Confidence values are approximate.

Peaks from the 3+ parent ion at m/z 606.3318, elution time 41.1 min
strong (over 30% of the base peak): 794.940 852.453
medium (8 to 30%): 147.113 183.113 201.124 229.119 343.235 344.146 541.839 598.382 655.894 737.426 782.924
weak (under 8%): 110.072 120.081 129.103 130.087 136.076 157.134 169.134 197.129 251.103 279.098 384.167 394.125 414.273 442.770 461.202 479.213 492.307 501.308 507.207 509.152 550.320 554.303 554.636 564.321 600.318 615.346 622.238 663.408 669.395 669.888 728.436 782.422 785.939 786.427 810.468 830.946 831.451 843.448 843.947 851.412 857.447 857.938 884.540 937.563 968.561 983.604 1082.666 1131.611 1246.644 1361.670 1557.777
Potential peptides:
1. IDDYDIVVRLNSAPVK (prob. 99%)
Elemental formula: C81H133N21O26
Theoretical neutral mass: 1815.9731 Da
Mass error: +0.3 ppm
Cleavages seen: 14 of 15
Precursor neutral mass: 1815.974 Da
Order not fixed by the main ion series: P14-V15
Ions assigned:
* 129.103 = y1-H2O
* 130.087 = y1-NH3
* 136.076 = immonium Y
* 147.113 = y1
* 169.134 = internal PV-CO
* 197.129 = internal PV
* 201.124 = a2
* 229.119 = b2
* 251.103 = internal DY-CO
* 279.098 = internal DY
* 343.235 = y3
* 344.146 = b3
* 394.125 = internal DDY
* 414.273 = y4
* 442.770 = y8++
* 479.213 = a4
* 492.307 = y9++
* 501.308 = y5
* 507.207 = b4
* 509.152 = internal DDYD
* 541.839 = y10++
* 598.382 = y11++
* 615.346 = y6
* 622.238 = b5
* 655.894 = y12++
* 728.436 = y7
* 737.426 = y13++
* 785.939 = y14-H2O++
* 786.427 = y14-NH3++
* 794.940 = y14++
* 843.448 = y15-H2O++
* 843.947 = y15-NH3++
* 852.453 = y15++
* 884.540 = y8
* 983.604 = y9
* 1082.666 = y10

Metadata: Conditions of this sample: run type: standard. Fragmentation by HCD. No biological sample was used; the peptides were synthesised.